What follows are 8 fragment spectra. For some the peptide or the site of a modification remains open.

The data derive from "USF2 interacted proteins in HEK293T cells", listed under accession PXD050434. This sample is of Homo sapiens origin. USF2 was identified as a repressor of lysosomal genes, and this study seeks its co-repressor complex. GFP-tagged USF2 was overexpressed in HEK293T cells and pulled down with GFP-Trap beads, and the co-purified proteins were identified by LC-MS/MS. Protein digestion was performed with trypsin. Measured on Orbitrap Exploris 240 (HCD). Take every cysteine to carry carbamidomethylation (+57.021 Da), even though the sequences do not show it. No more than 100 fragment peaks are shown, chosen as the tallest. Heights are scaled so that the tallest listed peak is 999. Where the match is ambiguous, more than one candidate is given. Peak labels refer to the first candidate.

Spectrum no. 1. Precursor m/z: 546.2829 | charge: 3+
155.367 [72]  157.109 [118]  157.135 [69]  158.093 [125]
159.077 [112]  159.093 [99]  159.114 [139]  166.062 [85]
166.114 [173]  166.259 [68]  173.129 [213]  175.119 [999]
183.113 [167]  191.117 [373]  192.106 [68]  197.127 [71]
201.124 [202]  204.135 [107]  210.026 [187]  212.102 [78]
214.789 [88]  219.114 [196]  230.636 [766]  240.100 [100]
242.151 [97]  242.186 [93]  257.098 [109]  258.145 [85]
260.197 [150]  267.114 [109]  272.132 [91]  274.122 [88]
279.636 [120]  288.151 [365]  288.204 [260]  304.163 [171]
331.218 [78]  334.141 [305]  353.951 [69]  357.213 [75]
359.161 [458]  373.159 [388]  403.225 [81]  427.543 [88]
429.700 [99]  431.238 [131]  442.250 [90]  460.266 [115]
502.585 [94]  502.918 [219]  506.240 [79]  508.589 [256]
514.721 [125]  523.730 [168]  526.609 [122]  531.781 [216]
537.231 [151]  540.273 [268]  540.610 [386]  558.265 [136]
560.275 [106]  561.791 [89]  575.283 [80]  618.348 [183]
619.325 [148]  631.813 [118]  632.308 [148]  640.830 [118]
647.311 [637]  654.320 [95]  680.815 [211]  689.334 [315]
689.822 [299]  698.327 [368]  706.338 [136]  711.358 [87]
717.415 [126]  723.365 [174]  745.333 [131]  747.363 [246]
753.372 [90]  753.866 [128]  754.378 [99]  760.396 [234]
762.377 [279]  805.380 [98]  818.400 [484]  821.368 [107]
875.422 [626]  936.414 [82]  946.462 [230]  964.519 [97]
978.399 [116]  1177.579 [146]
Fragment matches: y1-H2O = 157.109; y1-NH3 = 158.093; y2²⁺ = 166.114; y1 = 175.119; y3²⁺ = 230.636; b2 = 242.186; y4-NH3²⁺ = 279.636; y4²⁺ = 288.151; b5²⁺ = 304.163; y2 = 331.218; y3-H2O = 442.250; y3 = 460.266; y12³⁺ = 508.589; b9²⁺ = 531.781; precursor-H2O³⁺ = 540.273; precursor-NH3³⁺ = 540.610; y4-NH3 = 558.265; y4 = 575.283; y11-H2O²⁺ = 689.334; y11-NH3²⁺ = 689.822; y11²⁺ = 698.327; y12-H2O²⁺ = 753.372; y12-NH3²⁺ = 753.866; y12²⁺ = 762.377; b10 = 1177.579
Proposed peptide: LKDVLLQVDDERR + a calcium ion in place of two protons (+37.947 Da) (site open), high, 90%

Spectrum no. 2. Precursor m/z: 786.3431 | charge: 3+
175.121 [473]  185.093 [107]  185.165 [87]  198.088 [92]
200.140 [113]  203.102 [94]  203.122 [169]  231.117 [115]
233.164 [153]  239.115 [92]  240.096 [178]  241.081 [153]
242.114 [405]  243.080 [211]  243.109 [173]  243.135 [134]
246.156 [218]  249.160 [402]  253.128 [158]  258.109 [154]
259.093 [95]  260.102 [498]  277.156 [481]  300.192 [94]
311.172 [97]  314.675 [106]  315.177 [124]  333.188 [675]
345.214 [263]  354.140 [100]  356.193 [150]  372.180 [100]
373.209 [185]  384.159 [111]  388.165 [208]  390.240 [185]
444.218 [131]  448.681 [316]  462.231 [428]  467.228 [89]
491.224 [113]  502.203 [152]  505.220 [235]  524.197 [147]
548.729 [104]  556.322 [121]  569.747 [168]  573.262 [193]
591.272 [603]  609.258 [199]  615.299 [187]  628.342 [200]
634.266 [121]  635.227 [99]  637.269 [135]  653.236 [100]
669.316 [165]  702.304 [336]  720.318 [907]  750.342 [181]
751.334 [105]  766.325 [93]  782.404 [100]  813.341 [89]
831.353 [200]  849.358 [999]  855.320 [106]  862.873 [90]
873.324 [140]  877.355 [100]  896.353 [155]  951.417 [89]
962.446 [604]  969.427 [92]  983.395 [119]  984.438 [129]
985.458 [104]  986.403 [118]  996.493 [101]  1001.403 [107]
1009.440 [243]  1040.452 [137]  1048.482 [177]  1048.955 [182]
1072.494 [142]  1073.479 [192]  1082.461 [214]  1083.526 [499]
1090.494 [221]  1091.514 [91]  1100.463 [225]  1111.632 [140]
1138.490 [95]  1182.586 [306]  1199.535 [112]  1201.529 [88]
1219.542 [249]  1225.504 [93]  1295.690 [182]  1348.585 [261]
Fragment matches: y1 = 175.121; internal EQ-H2O = 240.096; internal EE-H2O = 241.081; b2-NH3 = 243.080; internal QN = 243.109; internal LE = 243.135; y2 = 246.156; internal EQ = 258.109; internal EE = 259.093; b2 = 260.102; y3-H2O = 315.177; y3 = 333.188; internal QNI = 356.193; b3 = 388.165; y4-H2O = 444.218; y4 = 462.231; b4 = 502.203; internal QE[+23.9581]LE = 524.197; y5-H2O = 573.262; y5 = 591.272; b5 = 615.299; y6-H2O = 702.304; y6 = 720.318; y7-H2O = 831.353; y7 = 849.358; y14-H2O²⁺ = 862.873; b7 = 896.353; y8 = 962.446; b8 = 1009.440; y17-H2O²⁺ = 1040.452; y9-H2O = 1072.494; y9-NH3 = 1073.479; y9 = 1090.494; b9 = 1138.490; y10-H2O = 1201.529; y10 = 1219.542; y11 = 1348.585
Proposed peptide: MQQNIQELEEQLEEEESAR and an aluminium ion in place of three protons (+23.958 Da), position not fixed by the fragments, high, 90%

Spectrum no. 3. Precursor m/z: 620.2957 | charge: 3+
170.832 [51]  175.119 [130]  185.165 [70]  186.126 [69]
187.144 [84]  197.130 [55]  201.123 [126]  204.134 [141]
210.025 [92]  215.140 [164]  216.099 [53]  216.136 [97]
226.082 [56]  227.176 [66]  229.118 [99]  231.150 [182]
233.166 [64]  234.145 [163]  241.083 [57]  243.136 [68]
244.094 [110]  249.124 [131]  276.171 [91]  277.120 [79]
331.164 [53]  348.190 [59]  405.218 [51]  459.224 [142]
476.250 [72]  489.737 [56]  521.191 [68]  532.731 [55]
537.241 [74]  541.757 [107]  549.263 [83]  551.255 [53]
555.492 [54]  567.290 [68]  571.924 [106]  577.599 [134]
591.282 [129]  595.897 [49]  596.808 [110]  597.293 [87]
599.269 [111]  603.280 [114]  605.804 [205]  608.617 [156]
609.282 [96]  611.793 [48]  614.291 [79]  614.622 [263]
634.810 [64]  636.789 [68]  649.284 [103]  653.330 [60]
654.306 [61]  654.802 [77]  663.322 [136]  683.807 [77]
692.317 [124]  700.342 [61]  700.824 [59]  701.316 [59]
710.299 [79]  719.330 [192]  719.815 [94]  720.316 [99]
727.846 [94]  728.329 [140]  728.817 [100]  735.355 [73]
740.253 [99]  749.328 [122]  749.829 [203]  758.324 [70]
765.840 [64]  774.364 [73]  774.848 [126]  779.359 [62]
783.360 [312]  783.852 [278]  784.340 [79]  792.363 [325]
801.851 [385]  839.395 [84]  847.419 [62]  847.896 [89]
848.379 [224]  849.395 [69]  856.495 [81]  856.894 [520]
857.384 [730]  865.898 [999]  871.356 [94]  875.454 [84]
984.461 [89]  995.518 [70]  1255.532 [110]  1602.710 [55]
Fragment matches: internal DL-CO = 201.123; internal DQ-CO = 216.099; y2-H2O = 216.136; internal LL = 227.176; internal DL = 229.118; y2 = 234.145; internal DQ = 244.094; internal FE-CO = 249.124; b2 = 276.171; internal FE = 277.120; y3-NH3 = 331.164; y3 = 348.190; b3 = 405.218; y4-NH3 = 459.224; y4 = 476.250; internal FEED = 521.191; y9²⁺ = 549.263; y14³⁺ = 577.599; y5 = 591.282; y10-H2O²⁺ = 596.808; y10-NH3²⁺ = 597.293; y10²⁺ = 605.804; precursor-H2O³⁺ = 614.291; precursor-NH3³⁺ = 614.622; b10²⁺ = 634.810; b5 = 649.284; y11-H2O²⁺ = 654.306; y11-NH3²⁺ = 654.802; y11²⁺ = 663.322; b11-NH3²⁺ = 683.807; b11²⁺ = 692.317; y12-NH3²⁺ = 719.330; y12²⁺ = 727.846; y6-H2O = 740.253; y13-H2O²⁺ = 783.360; y13-NH3²⁺ = 783.852; y13²⁺ = 792.363; b14-H2O²⁺ = 847.896; b14-NH3²⁺ = 848.379; b14²⁺ = 856.894; y14-NH3²⁺ = 857.384; y14²⁺ = 865.898; y7 = 871.356; b7 = 875.454
Proposed peptide: KFEEDLLLLEDQNSK plus a calcium ion in place of two protons (+37.947 Da), site not determined, high, 90%

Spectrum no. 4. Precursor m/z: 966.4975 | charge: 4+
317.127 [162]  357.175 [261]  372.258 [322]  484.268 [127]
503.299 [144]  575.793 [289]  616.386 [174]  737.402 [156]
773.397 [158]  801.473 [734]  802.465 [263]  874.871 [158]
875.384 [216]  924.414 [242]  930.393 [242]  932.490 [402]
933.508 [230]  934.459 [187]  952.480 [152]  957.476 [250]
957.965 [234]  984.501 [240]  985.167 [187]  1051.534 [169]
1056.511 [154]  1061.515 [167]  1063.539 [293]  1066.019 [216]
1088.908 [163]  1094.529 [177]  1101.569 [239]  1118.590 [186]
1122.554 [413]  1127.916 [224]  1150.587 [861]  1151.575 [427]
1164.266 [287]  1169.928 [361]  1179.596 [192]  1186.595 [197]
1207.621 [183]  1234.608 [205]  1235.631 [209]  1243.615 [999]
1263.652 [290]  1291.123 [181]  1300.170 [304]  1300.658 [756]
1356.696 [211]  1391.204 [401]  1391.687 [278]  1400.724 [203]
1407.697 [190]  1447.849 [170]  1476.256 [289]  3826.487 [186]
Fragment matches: internal MGQ = 317.127; internal IQD = 357.175; y3 = 372.258; b4 = 484.268; y4 = 503.299; y10²⁺ = 575.793; y5 = 616.386; b14-NH3²⁺ = 773.397; y7 = 801.473; y8 = 932.490; b17²⁺ = 952.480; y9 = 1063.539; y10 = 1150.587; b23-H2O²⁺ = 1234.608; y23²⁺ = 1235.631; b23²⁺ = 1243.615; y11 = 1263.652; b24²⁺ = 1300.170; b25²⁺ = 1356.696; b26-H2O²⁺ = 1391.204; b26-NH3²⁺ = 1391.687
Proposed peptide: EIIQDVTLHDLDVANARPQGGQDILSMMGQLMKPK as its M+1 isotope, moderate, 80%; else EIIQDVTLHDLDVAN[+0.9840]ARPQGGQDILSMMGQLMKPK, very low, 5%

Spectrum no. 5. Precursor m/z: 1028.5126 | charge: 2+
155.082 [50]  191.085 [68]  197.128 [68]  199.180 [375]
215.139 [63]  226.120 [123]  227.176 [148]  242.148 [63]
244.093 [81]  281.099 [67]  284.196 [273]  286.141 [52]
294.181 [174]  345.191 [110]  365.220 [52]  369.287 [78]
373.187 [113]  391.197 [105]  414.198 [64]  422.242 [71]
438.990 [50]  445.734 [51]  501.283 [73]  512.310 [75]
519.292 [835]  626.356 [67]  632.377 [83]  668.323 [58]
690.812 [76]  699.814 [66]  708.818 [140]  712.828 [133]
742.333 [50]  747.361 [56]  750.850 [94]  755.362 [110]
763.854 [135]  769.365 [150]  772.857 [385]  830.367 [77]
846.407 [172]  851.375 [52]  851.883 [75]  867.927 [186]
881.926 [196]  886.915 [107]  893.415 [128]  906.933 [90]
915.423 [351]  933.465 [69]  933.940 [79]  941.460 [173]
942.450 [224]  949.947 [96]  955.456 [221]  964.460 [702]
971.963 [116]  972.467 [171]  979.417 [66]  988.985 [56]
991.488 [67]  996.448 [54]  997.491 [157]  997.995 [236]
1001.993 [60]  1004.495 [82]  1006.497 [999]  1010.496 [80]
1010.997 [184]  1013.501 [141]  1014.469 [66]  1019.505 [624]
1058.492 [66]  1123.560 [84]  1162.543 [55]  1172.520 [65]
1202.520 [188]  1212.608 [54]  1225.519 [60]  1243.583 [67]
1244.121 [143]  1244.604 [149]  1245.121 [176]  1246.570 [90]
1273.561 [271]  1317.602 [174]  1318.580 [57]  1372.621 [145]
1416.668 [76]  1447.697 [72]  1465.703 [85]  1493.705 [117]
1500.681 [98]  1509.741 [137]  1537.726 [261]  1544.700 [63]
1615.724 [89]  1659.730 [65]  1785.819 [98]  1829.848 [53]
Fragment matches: a2 = 199.180; internal PGA = 226.120; b2 = 227.176; b3 = 284.196; internal GLD = 286.141; y2 = 294.181; y3 = 365.220; internal PGAF = 373.187; internal GLDQ = 414.198; y4 = 422.242; b5 = 512.310; y5 = 519.292; y6 = 632.377; y15-H2O²⁺ = 763.854; y15²⁺ = 772.857; y16²⁺ = 830.367; y17²⁺ = 886.915; y18-NH3²⁺ = 906.933; y18²⁺ = 915.423; y19²⁺ = 971.963; y19²⁺ iso1 = 972.467; precursor-H2O²⁺ = 1019.505; y10 = 1058.492; y11-NH3 = 1172.520; y12 = 1246.570; y13 = 1317.602; y14 = 1416.668; a15 = 1509.741; b15 = 1537.726; y15 = 1544.700; y16 = 1659.730; y18 = 1829.848
Proposed peptide: IIGLDQVAGMSETALPGAFK with a potassium ion in place of a proton (+37.956 Da) (unlocalised), high, 90%

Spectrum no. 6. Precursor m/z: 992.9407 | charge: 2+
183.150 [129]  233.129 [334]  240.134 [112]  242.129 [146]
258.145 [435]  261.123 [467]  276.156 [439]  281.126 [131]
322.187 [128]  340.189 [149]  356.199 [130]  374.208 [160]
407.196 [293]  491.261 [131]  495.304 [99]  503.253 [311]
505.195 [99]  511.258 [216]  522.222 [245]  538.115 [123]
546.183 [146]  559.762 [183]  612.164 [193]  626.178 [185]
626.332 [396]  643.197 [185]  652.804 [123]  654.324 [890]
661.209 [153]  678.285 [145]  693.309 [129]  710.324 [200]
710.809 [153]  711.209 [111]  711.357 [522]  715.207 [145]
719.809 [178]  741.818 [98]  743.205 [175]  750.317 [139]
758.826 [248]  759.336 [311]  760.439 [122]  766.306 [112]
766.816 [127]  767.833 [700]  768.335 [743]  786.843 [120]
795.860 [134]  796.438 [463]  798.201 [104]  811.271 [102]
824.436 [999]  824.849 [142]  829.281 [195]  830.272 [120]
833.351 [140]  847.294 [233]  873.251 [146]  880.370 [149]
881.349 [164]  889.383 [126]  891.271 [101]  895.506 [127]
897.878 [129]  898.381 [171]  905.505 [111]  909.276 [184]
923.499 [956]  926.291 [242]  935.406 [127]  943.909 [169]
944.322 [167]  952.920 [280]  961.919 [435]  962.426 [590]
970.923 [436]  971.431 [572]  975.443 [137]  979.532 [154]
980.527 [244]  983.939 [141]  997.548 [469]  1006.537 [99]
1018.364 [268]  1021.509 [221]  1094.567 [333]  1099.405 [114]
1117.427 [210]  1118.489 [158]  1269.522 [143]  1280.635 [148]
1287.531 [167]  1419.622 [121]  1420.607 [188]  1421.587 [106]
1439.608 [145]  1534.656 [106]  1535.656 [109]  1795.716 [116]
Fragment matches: a2 = 233.129; y2-H2O = 258.145; b2 = 261.123; y2 = 276.156; internal PIE = 340.189; b3-H2O = 356.199; b3 = 374.208; y3 = 407.196; b4 = 503.253; y4-NH3 = 505.195; y4 = 522.222; y5-H2O = 643.197; b11-NH3²⁺ = 654.324; y5 = 661.209; y12²⁺ = 741.818; y6-H2O = 829.281; y6 = 847.294; a8 = 895.506; b8 = 923.499; precursor-H2O²⁺ = 983.939; b9-H2O = 1006.537
Proposed peptide: YPIEHGIITNWDDMEK with an aluminium ion in place of three protons (+23.958 Da) (unlocalised), high, 90%

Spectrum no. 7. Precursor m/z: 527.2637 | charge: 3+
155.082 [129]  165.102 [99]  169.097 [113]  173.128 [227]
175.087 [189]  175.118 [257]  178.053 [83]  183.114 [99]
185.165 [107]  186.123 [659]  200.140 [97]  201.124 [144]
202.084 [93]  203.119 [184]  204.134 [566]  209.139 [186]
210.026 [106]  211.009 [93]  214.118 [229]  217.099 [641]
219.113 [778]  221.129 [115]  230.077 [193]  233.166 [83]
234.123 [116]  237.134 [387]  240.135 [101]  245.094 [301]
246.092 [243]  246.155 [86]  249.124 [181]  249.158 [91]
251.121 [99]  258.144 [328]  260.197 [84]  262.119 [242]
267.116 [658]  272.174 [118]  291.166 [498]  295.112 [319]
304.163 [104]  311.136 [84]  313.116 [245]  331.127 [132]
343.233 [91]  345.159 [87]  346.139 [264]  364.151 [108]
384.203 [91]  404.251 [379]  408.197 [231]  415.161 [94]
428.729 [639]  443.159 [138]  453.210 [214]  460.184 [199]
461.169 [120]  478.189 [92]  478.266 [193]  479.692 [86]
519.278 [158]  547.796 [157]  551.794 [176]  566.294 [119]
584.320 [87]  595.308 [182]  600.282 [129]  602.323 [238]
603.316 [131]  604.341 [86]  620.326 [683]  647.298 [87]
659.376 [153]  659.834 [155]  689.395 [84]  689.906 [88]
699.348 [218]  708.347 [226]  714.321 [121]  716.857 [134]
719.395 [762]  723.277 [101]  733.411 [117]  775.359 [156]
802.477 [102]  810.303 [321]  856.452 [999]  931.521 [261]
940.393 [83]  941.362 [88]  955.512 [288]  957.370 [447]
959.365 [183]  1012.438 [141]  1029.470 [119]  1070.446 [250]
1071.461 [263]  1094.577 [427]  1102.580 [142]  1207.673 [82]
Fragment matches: y2-H2O = 186.123; y2 = 204.134; a2 = 234.123; internal LSG-H2O = 240.135; b2-NH3 = 245.094; internal LSG = 258.144; b2 = 262.119; y3 = 291.166; internal NDT-H2O = 313.116; internal NDT = 331.127; internal DTF-H2O = 346.139; internal DTF = 364.151; internal FVH = 384.203; y4 = 404.251; y8²⁺ = 428.729; internal HVTD = 453.210; b4-H2O = 460.184; b4-NH3 = 461.169; b4 = 478.189; y9²⁺ = 478.266; y5 = 519.278; y10²⁺ = 551.794; y11²⁺ = 602.323; y6 = 620.326; y12²⁺ = 659.834; y13-NH3²⁺ = 708.347; y13²⁺ = 716.857; y7 = 719.395; y8 = 856.452; y9 = 955.512; y10 = 1102.580
Proposed peptide: FNDTFVHVTDLSGK, very high, 99%
Precursor mass error: +0.9 ppm | Order not shown by the fragments: G13-K14

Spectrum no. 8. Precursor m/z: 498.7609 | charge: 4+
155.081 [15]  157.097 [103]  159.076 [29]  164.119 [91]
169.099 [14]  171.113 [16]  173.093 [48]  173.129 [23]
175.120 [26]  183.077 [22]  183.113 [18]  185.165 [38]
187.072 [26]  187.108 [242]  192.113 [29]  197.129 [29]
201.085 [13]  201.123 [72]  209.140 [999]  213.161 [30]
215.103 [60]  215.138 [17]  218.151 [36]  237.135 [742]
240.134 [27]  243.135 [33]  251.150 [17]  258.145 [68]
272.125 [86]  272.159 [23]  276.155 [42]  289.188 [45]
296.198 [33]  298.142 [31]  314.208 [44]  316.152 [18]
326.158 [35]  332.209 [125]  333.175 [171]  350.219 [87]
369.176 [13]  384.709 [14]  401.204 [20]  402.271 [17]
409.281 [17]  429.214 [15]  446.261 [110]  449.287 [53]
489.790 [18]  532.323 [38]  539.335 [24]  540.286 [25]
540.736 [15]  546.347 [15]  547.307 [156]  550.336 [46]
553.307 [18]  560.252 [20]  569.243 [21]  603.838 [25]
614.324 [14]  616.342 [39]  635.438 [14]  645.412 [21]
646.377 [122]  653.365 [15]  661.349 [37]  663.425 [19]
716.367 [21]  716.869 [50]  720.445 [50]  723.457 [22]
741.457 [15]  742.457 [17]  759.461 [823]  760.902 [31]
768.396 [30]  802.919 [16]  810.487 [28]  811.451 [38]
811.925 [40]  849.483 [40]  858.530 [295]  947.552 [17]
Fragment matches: b2 = 157.097; y2-NH3 = 201.123; y2 = 218.151; b3 = 272.125; y3-NH3 = 272.159; y3 = 289.188; y4 = 402.271; y5 = 539.335; y11²⁺ = 553.307; y12²⁺ = 603.838; y13²⁺ = 661.349; y14-H2O²⁺ = 716.367; y14-NH3²⁺ = 716.869; y7 = 723.457; y15²⁺ = 760.902; y16-NH3²⁺ = 802.919; y8 = 810.487; y9 = 947.552
Proposed peptide: GVDVTAQDTTGHSALHLAAK, high, 90%
Precursor mass error: +3.6 ppm | Order not shown by the fragments: G1-V2, V4-T5, A6-Q7, T10-G11, A14-L15, A19-K20